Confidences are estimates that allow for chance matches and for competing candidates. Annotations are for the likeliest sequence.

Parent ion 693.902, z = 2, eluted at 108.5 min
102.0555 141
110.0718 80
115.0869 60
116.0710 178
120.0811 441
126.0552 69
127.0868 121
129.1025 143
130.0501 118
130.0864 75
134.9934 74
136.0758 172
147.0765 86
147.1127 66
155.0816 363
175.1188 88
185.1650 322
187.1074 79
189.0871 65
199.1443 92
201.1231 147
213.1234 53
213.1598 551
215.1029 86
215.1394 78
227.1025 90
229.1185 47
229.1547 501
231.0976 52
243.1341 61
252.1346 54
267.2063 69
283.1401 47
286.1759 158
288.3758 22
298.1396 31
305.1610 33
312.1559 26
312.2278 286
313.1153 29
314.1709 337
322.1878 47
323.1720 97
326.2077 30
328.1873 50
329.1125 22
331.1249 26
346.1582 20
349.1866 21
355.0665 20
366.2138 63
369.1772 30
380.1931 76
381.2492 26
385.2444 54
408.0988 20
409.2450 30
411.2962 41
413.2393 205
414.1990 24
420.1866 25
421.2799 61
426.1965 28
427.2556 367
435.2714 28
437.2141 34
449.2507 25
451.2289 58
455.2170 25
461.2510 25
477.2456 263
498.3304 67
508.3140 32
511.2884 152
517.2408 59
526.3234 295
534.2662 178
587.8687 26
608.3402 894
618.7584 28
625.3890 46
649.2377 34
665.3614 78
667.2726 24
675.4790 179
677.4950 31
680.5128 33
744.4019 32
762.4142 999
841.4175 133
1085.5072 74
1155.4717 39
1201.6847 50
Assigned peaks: {"y2 +PL": 229.1547, "y3 +G": 286.1759, "y5 +PQ": 511.2884, "y6 +P": 608.3402, "y7 +G": 665.3614, "y8 +P": 762.4142, "b2 +VL": 213.1598, "b3 +V": 312.2278, "b4 +V": 411.2962, "b5 +D": 526.3234, "b6 +V": 625.3890, "b5-H2O": 508.3140, "a2": 185.1650, "a5": 498.3304, "PGP internal": 252.1346, "PQG internal": 283.1401, "DVP internal": 312.1559, "VVD internal": 314.1709, "PPQ internal": 323.1720, "PGPP internal": 349.1866, "DVPG internal": 369.1772, "GPPQ internal": 380.1931, "VVDV internal": 413.2393, "LVVD internal": 427.2556, "PGPPQ internal": 477.2456, "PGPPQG internal": 534.2662}
Likeliest peptide: VLVVDVPGPPQGPL, 99%
Monoisotopic mass: 1385.7919 Da
Bond coverage: 10 of 13
Observed mass: 1385.789 Da
Residues whose order the peaks leave open: V1-L2, P10-Q11, P13-L14

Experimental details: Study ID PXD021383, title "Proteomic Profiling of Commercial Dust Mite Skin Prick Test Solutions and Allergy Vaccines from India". Sample conditions: extract: tryptic digest. Protease used: trypsin. Spectra from Q Exactive.